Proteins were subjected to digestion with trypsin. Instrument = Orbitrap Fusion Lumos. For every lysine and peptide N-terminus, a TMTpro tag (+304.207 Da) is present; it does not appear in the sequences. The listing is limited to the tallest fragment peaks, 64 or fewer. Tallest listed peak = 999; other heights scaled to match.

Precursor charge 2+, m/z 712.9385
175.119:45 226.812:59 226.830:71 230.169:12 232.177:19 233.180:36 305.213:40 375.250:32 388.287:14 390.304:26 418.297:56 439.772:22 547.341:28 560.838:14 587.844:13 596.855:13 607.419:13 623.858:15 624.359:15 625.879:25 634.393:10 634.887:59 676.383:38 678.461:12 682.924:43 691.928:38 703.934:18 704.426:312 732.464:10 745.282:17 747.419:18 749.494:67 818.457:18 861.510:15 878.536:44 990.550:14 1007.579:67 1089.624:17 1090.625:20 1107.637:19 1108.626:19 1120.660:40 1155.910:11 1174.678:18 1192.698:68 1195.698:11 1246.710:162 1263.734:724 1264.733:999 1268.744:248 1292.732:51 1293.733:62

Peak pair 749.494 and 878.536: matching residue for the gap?
Gap: 129.042 | Match: glutamate (E) | Residue mass: 129.043

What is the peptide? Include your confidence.
LEEAAKR, probability 0.99

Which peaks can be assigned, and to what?
y1+ at 175.119; intact tag at 305.213; y4++ at 375.250; a1+ at 390.304; b1+ at 418.297; y5++ at 439.772; b2+ at 547.341; y2+ at 607.419; b6++ at 625.879; b3+ at 676.383; y3+ at 678.461; precursor-H2O++ at 703.934; precursor-NH3++ at 704.426; y4-NH3+ at 732.464; b4+ at 747.419; y4+ at 749.494; b5+ at 818.457; y5-NH3+ at 861.510; y5+ at 878.536; y6-NH3+ at 990.550; y6+ at 1007.579

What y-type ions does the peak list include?
y1, y2, y3, y4, y5 and y6.

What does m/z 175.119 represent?
The ion observed at m/z 175.119 is y1+. It represents the last residue (R), charge 1+.

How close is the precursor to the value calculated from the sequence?
m/z (calc) = 712.9395; error = -1.4 ppm.